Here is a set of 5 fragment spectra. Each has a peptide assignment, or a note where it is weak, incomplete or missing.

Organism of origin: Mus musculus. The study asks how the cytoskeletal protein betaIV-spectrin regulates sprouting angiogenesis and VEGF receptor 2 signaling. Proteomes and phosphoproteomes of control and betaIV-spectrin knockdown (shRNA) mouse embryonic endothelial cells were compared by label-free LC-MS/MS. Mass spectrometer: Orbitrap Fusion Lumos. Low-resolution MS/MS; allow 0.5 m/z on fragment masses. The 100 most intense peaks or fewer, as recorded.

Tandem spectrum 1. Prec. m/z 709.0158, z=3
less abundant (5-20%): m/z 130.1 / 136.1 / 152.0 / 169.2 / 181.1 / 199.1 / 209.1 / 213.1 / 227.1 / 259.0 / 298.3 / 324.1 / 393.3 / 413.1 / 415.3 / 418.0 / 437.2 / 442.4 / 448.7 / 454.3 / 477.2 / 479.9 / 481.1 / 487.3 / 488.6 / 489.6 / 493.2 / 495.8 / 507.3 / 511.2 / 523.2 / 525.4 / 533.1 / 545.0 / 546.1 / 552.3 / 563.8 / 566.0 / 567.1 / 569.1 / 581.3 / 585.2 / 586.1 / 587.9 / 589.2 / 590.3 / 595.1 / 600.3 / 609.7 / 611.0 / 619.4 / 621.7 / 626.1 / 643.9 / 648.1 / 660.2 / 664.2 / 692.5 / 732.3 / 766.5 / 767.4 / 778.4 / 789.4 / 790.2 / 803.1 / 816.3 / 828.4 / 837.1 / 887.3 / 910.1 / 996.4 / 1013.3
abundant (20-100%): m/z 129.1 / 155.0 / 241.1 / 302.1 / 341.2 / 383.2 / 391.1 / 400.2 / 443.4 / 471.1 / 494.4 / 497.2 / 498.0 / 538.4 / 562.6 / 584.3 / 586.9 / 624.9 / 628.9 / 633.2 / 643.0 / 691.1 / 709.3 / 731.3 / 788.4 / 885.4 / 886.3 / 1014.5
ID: KTSLDVSNS(+79.97)VEPGFLAPGAR
Confidence: 50%
Other possibilities: KTSLDVS(+79.97)NSVEPGFLAPGAR (35%); KTS(+79.97)LDVSNSVEPGFLAPGAR (5%)
The doubt is over which residue is modified.
Species: Mus musculus
Peak labels under the best match: b2-NH3 213.1; y4 400.2; y9^2+ 443.4; y5 471.1; y6 584.3; y7 or b7 731.3; y8 788.4; y8 isotope 789.4; y9 885.4; y9 isotope 886.3; y10 1014.5

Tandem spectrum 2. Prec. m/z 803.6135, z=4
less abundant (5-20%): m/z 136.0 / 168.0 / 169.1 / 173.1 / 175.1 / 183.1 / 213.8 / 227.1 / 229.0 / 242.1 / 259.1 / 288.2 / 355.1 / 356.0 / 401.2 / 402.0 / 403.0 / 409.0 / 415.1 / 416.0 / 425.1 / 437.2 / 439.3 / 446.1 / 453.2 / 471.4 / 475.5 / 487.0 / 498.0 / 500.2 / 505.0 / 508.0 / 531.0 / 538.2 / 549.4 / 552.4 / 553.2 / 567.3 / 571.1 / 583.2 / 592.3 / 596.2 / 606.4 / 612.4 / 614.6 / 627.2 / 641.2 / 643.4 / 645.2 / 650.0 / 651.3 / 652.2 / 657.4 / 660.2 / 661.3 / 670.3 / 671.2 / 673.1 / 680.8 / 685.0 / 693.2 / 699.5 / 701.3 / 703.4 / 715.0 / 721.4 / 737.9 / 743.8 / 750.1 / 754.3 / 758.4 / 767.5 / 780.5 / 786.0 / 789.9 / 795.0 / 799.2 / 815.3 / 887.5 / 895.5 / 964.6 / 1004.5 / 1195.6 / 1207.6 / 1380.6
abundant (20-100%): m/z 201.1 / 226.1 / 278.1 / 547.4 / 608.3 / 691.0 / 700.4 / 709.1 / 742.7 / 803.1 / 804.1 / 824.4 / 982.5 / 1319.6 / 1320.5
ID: no peptide assigned

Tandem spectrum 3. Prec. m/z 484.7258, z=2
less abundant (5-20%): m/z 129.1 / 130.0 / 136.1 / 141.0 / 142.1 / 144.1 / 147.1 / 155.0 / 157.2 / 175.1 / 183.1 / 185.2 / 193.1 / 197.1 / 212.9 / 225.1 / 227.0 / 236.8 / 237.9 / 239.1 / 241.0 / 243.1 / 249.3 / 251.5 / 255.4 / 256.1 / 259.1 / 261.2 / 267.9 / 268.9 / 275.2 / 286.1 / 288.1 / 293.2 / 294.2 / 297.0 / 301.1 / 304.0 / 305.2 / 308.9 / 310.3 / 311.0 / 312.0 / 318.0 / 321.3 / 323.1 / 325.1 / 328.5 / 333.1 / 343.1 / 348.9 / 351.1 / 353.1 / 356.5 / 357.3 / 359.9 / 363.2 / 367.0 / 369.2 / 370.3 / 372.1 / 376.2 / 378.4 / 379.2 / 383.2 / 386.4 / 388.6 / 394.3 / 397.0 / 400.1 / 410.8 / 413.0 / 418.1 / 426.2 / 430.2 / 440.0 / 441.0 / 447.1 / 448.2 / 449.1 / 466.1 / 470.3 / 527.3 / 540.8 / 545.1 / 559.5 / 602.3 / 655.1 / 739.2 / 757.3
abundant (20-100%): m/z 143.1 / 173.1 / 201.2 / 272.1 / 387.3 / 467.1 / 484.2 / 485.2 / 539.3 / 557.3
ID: LSIST(+79.97)PDR
Confidence: 80%
Other possibilities: LSIS(+79.97)TPDR (15%)
The doubt is over which residue is modified.
Species: Mus musculus
Peak labels under the best match: y1-H2O 157.2; a2 173.1; y1 175.1; b2-H2O 183.1; b2 201.2; y5^2+ 328.5; y3 387.3; y4-H3PO4 470.3; y5-H3PO4 557.3; y7-H3PO4 757.3

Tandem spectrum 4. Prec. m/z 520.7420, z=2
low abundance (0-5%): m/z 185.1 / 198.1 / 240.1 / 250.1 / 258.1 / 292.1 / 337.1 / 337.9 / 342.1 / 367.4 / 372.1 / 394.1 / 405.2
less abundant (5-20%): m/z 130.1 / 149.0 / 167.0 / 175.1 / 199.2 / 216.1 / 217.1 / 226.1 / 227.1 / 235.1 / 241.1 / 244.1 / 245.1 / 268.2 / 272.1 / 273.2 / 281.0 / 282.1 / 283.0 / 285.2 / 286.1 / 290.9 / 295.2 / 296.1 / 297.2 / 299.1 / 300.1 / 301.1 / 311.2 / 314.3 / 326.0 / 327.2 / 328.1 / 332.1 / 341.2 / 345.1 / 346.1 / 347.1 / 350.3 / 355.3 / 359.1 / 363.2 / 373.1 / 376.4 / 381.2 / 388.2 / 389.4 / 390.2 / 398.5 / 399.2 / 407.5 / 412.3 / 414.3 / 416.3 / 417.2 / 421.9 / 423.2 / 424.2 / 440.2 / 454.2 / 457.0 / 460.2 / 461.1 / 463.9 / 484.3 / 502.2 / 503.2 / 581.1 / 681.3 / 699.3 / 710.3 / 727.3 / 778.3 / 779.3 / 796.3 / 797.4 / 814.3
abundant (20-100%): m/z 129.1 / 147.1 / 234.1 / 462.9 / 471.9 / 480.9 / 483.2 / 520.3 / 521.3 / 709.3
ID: KRES(+79.97)PESK
Confidence: 99%
Calculated mass: 1039.4699 Da
Cleavages seen: 6 of 7
Species: Mus musculus
Peak labels: y1-H2O 129.1; y1 147.1; y2-H2O 216.1; y2 234.1; b2-NH3 268.2; b2 285.2; y3-H2O 345.1; b6-H3PO4^2+ 355.3; y3 363.2; b3 414.3; y4 460.2; y4 isotope 461.1; precursor-H3PO4^2+ 471.9; b4-H3PO4 483.2; b4-H3PO4 isotope 484.3; b4 581.1; b6-H3PO4 709.3; b6-H3PO4 isotope 710.3; b7-H3PO4 796.3; b7-H3PO4 isotope 797.4; y7-H3PO4 814.3

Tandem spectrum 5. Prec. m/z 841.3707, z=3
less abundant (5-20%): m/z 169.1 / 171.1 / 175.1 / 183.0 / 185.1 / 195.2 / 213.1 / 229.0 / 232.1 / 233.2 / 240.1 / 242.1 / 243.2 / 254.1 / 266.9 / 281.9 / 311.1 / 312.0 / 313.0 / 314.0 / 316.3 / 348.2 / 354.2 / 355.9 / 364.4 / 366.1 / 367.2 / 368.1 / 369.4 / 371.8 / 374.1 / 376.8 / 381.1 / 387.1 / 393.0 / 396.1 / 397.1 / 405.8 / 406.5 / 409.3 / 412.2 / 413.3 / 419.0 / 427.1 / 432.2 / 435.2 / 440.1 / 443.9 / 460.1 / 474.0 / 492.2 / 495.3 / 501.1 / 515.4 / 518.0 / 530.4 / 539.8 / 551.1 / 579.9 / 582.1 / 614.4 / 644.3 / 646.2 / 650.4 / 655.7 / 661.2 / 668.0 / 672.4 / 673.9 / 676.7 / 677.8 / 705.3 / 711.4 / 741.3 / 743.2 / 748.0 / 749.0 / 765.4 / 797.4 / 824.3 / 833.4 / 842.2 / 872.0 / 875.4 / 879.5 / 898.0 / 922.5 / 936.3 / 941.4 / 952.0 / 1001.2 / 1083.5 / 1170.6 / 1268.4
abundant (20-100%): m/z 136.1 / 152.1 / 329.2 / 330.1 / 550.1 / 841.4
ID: unknown